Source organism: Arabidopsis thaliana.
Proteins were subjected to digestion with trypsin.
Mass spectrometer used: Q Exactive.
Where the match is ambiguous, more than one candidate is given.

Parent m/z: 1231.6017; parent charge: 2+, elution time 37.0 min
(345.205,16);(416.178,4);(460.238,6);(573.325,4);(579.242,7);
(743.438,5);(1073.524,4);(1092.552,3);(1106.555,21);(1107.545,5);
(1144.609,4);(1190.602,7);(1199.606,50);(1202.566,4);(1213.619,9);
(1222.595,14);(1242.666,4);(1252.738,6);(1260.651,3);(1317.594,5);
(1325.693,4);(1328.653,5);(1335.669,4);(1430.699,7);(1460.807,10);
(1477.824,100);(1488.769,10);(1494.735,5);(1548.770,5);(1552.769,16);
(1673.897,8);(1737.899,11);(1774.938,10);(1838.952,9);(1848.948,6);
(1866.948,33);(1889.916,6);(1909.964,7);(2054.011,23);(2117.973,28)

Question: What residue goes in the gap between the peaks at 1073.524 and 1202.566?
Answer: Observed 129.042, residue mass 129.043, matched to glutamate (E).

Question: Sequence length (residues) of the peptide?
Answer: 23 residues in total.

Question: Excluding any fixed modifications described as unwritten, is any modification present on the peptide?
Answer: Yes: oxidation on M14.

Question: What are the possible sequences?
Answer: FGYNAATGKYEDLM(ox)AAGIIDPTK
Confidence: 0.99

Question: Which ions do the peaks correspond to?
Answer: 460.238: y4+; 573.325: y5+ +I; 743.438: y7+ +GI; 1260.651: y12+; 1552.769: y14+ +YE; 1737.899: y16+ +GK; 1838.952: y17+ +T; 1909.964: y18+ +A; 1073.524: b10+; 1202.566: b11+ +E; 1317.594: b12+ +D; 1430.699: b13+ +L; 1889.916: b18+; 2117.973: b20+ +ID; 1242.666: y12-H2O+; 1488.769: y14-CH4SO+; 1673.897: y16-CH4SO+; 1774.938: y17-CH4SO+; 2054.011: b20-CH4SO+; 1199.606: precursor-CH4SO++; 1222.595: precursor-H2O++

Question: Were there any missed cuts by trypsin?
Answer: 1 in total, after K9.

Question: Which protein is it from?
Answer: Chaperonin 60 subunit beta 1, chloroplastic (CPN60B1, P21240), residues 533 to 555; it is shared, with other genes numbering 3.

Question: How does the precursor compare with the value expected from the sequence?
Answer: The error is +2.2 ppm relative to the theoretical m/z of 1231.5990.

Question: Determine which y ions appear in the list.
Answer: y4, y5, y7, y12, y14, y16, y17 and y18.